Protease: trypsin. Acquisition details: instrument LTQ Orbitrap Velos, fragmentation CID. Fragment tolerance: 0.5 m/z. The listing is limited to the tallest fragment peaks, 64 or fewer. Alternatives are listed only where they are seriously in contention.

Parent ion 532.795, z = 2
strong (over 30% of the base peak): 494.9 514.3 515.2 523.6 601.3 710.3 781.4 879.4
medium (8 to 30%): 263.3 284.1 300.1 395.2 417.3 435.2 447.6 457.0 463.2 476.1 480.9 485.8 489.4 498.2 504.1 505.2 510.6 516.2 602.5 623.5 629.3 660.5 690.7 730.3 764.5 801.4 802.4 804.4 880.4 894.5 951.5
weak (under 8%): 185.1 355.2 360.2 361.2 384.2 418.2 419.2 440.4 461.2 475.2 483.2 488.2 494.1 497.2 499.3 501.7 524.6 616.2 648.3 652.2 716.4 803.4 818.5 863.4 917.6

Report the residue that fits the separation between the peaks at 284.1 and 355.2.
That is a gap of 71.1, so it matches alanine (A) (residue mass 71.0).

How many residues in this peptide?
Residue count: 10.

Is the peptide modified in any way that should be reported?
Nope.

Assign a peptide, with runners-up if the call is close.
IGIASEVYGR
Posterior probability: 90%

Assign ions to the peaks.
mz,ion
395.2,y3
494.1,y4
623.5,y5
710.3,y6
781.4,y7
894.5,y8
951.5,y9
284.1,b3
355.2,b4
764.5,y7-17
652.2,b7-18
523.6,p-18^2+

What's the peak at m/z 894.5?
At m/z 894.5: y8, corresponding to the last 8 residues (IASEVYGR), charge 1+.

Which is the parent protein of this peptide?
Transcriptional regulator (MXAN_6103, Q1CZD5), residues 31 to 40.

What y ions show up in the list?
y3, y4, y5, y6, y7, y8 and y9.

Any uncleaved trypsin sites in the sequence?
No.